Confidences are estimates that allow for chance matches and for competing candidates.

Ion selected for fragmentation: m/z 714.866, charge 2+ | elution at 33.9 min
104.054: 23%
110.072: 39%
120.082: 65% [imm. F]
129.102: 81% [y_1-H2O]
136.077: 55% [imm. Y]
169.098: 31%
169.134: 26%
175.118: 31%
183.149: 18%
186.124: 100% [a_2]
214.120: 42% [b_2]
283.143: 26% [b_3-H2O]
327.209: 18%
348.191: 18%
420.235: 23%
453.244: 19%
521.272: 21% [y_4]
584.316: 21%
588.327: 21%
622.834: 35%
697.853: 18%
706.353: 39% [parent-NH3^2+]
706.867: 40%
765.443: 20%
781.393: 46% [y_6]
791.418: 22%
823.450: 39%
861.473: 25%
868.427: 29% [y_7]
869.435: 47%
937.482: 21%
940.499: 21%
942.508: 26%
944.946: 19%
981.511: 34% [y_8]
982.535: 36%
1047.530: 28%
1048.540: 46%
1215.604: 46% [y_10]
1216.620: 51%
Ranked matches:
  NVSFLSPYTWSK 0.90
Modifications: none; Theoretical neutral mass: 1427.7085 Da; Share of listed intensity explained: 43%; Bonds covered: 5 of 11; Protein: Pentapeptide repeat (DEACI_0300, A0A8S0WKW9); Observed mass: 1427.717 Da; Residues whose order the peaks leave open: N1-V2, S3-F4, P7-Y8, T9-K12

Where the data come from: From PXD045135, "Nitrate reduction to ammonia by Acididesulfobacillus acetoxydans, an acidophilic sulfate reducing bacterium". This sample is of Acididesulfobacillus acetoxydans origin. The protease used was trypsin. Note that the data were acquired on Orbitrap Exploris 480 with HCD fragmentation.